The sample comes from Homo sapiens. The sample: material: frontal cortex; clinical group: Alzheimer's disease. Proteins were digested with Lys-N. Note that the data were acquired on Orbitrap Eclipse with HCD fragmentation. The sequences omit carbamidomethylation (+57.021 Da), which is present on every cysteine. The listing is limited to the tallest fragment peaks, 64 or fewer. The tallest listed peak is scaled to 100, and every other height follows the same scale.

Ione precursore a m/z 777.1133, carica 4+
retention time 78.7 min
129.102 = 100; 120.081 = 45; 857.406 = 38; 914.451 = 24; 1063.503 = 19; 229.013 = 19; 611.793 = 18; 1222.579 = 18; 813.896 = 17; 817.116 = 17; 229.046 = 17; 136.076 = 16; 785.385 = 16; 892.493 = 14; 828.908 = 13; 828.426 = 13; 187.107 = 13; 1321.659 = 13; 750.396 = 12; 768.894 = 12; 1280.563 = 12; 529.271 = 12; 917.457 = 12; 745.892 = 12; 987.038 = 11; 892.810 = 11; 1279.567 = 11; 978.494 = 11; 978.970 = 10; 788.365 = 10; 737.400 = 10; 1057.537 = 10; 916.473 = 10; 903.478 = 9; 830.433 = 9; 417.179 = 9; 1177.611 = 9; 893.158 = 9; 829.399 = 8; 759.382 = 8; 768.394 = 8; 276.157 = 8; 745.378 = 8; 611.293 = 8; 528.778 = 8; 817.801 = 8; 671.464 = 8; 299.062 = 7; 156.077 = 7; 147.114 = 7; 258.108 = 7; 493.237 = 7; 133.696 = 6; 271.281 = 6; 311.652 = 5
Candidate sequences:
- KENPGFDFSGAEISGNYTKGGPDFSNLEK [probable]
Mods: none | Chemical formula: C137H201N35O48 | Theoretical neutral mass: 3104.4363 Da | Error: -3.9 ppm | Share of listed intensity explained: 41% | Bonds covered: 8 of 28 | Protein match: NudC domain-containing protein 2 (NUDCD2, Q8WVJ2) | Protein positions: 129-157 | Protein's organism: Homo sapiens | Precursor neutral mass: 3104.424 Da | Order taken from the database: K1-D7, F8-E12, N16-K19, G20-L27
Fragment annotation:
- 147.114: y(1)
- 276.157: y(2)
- 1063.503: y(10)
- 785.385: y(14)++
- 813.896: y(15)++
- 857.406: y(16)++
- 788.365: b(7)
- 1279.567: b(12)
- 129.102: y(1)-H2O
- 258.108: int GAE
- 417.179: int PGFD
- 120.081: imm. F
- 136.076: imm. Y
- 1280.563: b(12) isotope